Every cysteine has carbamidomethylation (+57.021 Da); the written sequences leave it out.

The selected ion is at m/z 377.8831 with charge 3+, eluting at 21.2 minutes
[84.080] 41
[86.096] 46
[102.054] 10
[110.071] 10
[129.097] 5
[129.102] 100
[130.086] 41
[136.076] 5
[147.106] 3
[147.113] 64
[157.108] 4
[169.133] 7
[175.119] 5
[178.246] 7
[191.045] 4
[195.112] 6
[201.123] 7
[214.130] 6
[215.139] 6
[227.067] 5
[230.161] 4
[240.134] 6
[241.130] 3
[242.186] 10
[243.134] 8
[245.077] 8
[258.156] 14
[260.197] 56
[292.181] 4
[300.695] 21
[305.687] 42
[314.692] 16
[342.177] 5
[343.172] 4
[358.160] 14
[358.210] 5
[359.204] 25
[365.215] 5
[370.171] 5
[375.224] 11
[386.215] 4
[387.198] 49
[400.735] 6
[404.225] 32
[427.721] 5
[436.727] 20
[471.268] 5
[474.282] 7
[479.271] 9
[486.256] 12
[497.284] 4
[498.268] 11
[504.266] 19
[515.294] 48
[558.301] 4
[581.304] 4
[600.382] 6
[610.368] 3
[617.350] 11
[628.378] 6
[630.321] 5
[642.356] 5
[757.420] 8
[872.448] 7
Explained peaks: 147.11 (y1) | 260.20 (y2) | 375.22 (y3) | 504.27 (y4) | 617.35 (y5) | 258.16 (b2) | 387.20 (b3) | 515.29 (b4) | 628.38 (b5) | 314.69 (b5 2+) | 757.42 (b6) | 872.45 (b7) | 436.73 (b7 2+) | 129.10 (y1-H2O) | 130.09 (y1-NH3) | 242.19 (y2-H2O) | 486.26 (y4-H2O) | 479.27 (y8-H2O 2+) | 241.13 (b2-NH3) | 370.17 (b3-NH3) | 497.28 (b4-H2O) | 498.27 (b4-NH3) | 610.37 (b5-H2O) | 305.69 (b5-H2O 2+) | 427.72 (b7-H2O 2+) | 230.16 (a2) | 359.20 (a3) | 600.38 (a5) | 215.14 (internal LE-CO) | 227.07 (internal ED-H2O) | 243.13 (internal LE) | 245.08 (internal ED) | 358.16 (internal LED) | 84.08 (imm(K-NH3)) | 86.10 (imm(L/I)) | 102.05 (imm(E))
Peptide call: RTEKLEDLK (99%)
Modifications: none; Molecular formula: C48H86N14O17; Calculated monoisotopic mass: 1130.6295 Da; Matched intensity: 80%; Bond coverage: 7 of 8; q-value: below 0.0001; Measured neutral mass: 1130.627 Da; Order not fixed by the main ion series: R1-T2

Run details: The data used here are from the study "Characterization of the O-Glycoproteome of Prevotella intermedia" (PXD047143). Species of origin: Prevotella intermedia ATCC 25611 = DSM 20706. Recorded for this sample: strain: ATCC 25611. Cleaved with trypsin. The instrument used was Orbitrap Fusion Lumos.